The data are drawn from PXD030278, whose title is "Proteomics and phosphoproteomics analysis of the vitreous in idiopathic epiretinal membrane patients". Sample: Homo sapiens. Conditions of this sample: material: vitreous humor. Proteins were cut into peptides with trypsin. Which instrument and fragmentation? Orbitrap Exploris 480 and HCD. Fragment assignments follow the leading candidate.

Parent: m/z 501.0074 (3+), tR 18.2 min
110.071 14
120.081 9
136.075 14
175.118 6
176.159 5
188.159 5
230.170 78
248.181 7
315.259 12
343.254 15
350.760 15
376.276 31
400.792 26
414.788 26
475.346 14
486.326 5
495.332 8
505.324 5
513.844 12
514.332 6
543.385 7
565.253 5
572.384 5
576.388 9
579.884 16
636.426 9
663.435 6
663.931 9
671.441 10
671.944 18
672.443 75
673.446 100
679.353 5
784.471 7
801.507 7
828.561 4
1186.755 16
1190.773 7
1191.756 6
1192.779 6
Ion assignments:
  376.276 y(1)
  475.346 y(2)
  576.388 y(3)
  673.446 y(4)
  801.507 y(5)
  579.884 y(6)++
  343.254 b(1)
  350.760 b(2)++
  828.561 b(3)
  414.788 b(3)++
  513.844 b(5)++
  784.471 y(5)-NH3
  505.324 b(5)-NH3++
  315.259 a(1)
  495.332 prec-NH3+++
  486.326 internal K[TMT6plex]Q
  230.170 intact tag
Match: [TMT6plex]-IK[TMT6plex]QPTVK[TMT6plex], 0.99
Modified residues: a TMT 6/10/11-plex tag on the N-terminus, a TMT 6/10/11-plex tag on K2 and a TMT 6/10/11-plex tag on K7 | Explained intensity: 57% | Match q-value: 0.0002 | Protein's organism: Homo sapiens | Measured neutral mass: 1500.000 Da